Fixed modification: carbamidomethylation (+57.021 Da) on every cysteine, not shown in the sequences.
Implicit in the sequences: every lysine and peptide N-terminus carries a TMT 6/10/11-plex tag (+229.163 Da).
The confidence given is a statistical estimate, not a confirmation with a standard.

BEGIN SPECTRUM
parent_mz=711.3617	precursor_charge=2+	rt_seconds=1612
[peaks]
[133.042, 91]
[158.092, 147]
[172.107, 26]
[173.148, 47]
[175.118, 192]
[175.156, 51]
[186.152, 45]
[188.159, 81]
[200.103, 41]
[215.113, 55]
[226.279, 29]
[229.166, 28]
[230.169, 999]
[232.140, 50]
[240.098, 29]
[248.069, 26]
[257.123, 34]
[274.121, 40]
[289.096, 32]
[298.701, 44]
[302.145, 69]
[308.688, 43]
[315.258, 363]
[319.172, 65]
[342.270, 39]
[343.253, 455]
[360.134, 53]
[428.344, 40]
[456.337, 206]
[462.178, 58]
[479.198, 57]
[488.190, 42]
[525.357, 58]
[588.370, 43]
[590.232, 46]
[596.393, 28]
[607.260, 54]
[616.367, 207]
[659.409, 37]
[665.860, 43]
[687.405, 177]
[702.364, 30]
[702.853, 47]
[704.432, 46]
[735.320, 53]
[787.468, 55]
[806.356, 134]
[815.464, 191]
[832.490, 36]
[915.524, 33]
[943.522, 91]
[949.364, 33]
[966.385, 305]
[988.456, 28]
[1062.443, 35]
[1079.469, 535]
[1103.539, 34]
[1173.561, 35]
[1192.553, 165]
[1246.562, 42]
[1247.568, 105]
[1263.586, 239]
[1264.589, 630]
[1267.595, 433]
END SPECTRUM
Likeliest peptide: IICAQQCSGR - firm
Chemical formula: C54[13C]4H101N18[15N]O18S2; Calculated monoisotopic mass: 1420.7118 Da; Error: -2.1 ppm; Bonds covered: 9 of 9; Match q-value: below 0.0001; From protein: Epidermal growth factor receptor (EGFR, P00533); Measured neutral mass: 1420.709 Da; Order not shown by the fragments: none
Fragment annotation: tag ion at 230.17, y9+ at 1079.47, b1+ at 343.25, a1+ at 315.26, y8+ at 966.39, b3+ at 616.37, b2+ at 456.34, y1+ at 175.12, b5+ at 815.46, b4+ at 687.41, y1-NH3+ at 158.09, y7+ at 806.36, immonium C(cam) at 133.04, b6+ at 943.52, y3-NH3+ at 302.15, y3+ at 319.17, y4-NH3+ at 462.18, y4+ at 479.20, a5+ at 787.47, y2-NH3+ at 215.11, y5+ at 607.26, internal-CAQ at 360.13, y6+ at 735.32, y2+ at 232.14, parent-NH3++ at 702.85, y5-NH3+ at 590.23, a3+ at 588.37, internal-CAQQ at 488.19, internal-AQ at 200.10, internal-IC at 274.12, a2+ at 428.34, a4+ at 659.41, b8-NH3+ at 1173.56, y9-NH3+ at 1062.44, internal-QQ at 257.12, a6+ at 915.52, y8-NH3+ at 949.36, internal-QC at 289.10, internal-CS at 248.07, internal-AQ-CO at 172.11

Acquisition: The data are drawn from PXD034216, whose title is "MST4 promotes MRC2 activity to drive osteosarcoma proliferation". Taxon: Homo sapiens. Sample details: strain: SaOS-2; material: osteosarcoma cells; tmt mix: MST4 overexpression and empty vector control, three replicates each. Peptides were generated by digestion with trypsin. Mass spectrometer: Orbitrap Fusion. Fragmentation method: HCD.